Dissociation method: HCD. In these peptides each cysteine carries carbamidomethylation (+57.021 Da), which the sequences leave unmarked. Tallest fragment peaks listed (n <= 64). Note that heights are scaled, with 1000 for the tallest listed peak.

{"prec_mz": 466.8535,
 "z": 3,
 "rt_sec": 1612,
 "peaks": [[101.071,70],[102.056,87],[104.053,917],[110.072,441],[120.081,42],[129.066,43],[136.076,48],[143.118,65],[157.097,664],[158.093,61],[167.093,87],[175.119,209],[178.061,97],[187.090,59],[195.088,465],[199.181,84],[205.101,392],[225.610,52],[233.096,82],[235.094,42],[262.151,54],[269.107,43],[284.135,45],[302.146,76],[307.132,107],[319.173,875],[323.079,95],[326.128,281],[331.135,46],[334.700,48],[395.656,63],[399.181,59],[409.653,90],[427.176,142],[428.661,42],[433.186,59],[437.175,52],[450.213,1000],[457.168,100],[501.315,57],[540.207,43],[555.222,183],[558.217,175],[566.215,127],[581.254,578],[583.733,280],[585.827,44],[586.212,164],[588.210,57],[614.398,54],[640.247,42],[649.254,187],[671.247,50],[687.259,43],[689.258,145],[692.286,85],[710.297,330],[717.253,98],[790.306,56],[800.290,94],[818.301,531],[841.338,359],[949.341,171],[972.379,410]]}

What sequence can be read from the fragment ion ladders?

Since the precursor at m/z 466.8535 has charge 3+, its neutral mass is 1397.539 Da.

y series, C-terminal end first, starting from the mass of water plus a proton (19.018):
y1 175.119: +156.101 = R
y2 262.151: +87.032 = S
y3 319.173: +57.022 = G
y4 450.213: +131.040 = M
y5 581.254: +131.041 = M
y6 710.297: +129.043 = E
y7 841.338: +131.041 = M
y8 972.379: +131.041 = M
Subtract the last y ion from the whole peptide (MH+): 426.17 = an unassigned stretch

b ions: N-terminus first, starting mass one proton (1.007):
b2 233.096: +232.089 = possibly M + T
b4 427.176: +194.080 = possibly G + H
b5 558.217: +131.041 = M
b6 689.258: +131.041 = M
b7 818.301: +129.043 = E
b8 949.341: +131.040 = M

Result: {232.089}{194.080}MMEMMGSR, incomplete where a mass is shown.

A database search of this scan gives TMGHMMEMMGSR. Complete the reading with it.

232.089 = TM (calculated 232.088)
194.080 = GH (calculated 194.080)
Total: 1397.538 Da calculated, 1397.539 Da from the precursor.

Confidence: confident, 99%
Ion assignments: [(450.213, "y4"), (104.053, "imm(M)"), (319.173, "y3"), (581.254, "y5"), (818.301, "b7"), (195.088, "internal GH"), (110.072, "imm(H)"), (972.379, "y8"), (205.101, "a2"), (841.338, "y7"), (710.297, "y6"), (326.128, "internal MGH"), (583.733, "y10++"), (175.119, "y1"), (649.254, "y11++"), (555.222, "y9++"), (558.217, "b5"), (949.341, "b8"), (689.258, "b6"), (427.176, "b4"), (457.168, "internal MGHM"), (800.290, "b7-H2O"), (409.653, "b7++"), (102.056, "imm(E)"), (167.093, "internal GH-CO"), (692.286, "y6-H2O"), (233.096, "b2"), (302.146, "y3-NH3"), (158.093, "y1-NH3"), (433.186, "y4-NH3"), (399.181, "a4"), (790.306, "a7"), (262.151, "y2"), (225.610, "y4++"), (671.247, "b6-H2O"), (269.107, "internal HM"), (540.207, "b5-H2O"), (640.247, "y11-H2O++")]